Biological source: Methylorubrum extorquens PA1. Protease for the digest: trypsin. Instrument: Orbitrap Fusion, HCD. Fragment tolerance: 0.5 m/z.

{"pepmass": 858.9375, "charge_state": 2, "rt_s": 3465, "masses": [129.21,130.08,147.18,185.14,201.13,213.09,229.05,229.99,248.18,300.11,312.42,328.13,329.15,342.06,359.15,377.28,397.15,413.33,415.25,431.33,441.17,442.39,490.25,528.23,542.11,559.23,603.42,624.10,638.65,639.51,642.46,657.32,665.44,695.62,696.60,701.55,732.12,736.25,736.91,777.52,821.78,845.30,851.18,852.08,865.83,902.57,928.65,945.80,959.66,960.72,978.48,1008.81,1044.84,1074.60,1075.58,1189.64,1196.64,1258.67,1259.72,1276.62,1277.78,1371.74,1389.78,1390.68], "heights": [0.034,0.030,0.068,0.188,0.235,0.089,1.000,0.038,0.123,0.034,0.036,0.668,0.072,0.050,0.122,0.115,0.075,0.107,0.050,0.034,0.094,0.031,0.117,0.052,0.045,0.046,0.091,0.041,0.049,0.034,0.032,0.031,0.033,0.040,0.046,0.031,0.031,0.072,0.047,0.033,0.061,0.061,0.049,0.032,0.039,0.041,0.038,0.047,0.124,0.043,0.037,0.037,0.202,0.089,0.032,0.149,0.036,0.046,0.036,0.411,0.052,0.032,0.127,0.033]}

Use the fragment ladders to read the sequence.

The precursor has m/z 858.9375 and charge 2+, which gives a neutral mass of 1715.860 Da.

y-ion ladder, read starting at the C-terminus, from H2O plus a proton (19.018):
y1 147.18: +128.16 = K/Q
y2 248.18: +101.00 = T
y3 377.28: +129.10 = E
y4 490.25: +112.97 = L/I
y5 603.42: +113.17 = L/I
y(n) 902.57: +299.15 = a gap, perhaps L/I + W
y(n) 959.66: +57.09 = G
y(n) 1074.60: +114.94 = D
y(n) 1189.64: +115.04 = D
y(n) 1276.62: +86.98 = S
y(n) 1389.78: +113.16 = L/I
Gap from the last y ion to MH+: 327.09 = a gap, not read here

b ions read from the N-terminal end; the starting point is a proton (1.007):
b2 229.05: +228.04 = a gap, perhaps D + L/I, or E + V, or M + P, or N + N
b3 328.13: +99.08 = V
b4 441.17: +113.04 = L/I
b5 528.23: +87.06 = S

Putting the steps together: [gap 228.04]VLSDDG[gap 299.15]LLET(K/Q). This is not a full sequence. L stands for leucine or isoleucine, which have the same mass.

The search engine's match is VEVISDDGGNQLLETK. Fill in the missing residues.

228.04 Da is VE, whose residues add up to 228.111.
299.15 Da is GNQ, whose residues add up to 299.123.
Whole peptide: calculated 1715.858 Da, measured 1715.860.

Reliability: very strong, 99%
Ions assigned:
147.18  y(1)
248.18  y(2)
377.28  y(3)
490.25  y(4)
603.42  y(5)
902.57  y(8)
959.66  y(9)
1074.60  y(10)
1189.64  y(11)
1276.62  y(12)
1389.78  y(13)
695.62  y(13)++
229.05  b(2)
328.13  b(3)
441.17  b(4)
528.23  b(5)
129.21  y(1)-H2O
359.15  y(3)-H2O
1258.67  y(12)-H2O
1371.74  y(13)-H2O
201.13  a(2)
300.11  a(3)
413.33  a(4)
960.72  y(9) M+1
1075.58  y(10) M+1
1277.78  y(12) M+1
1390.68  y(13) M+1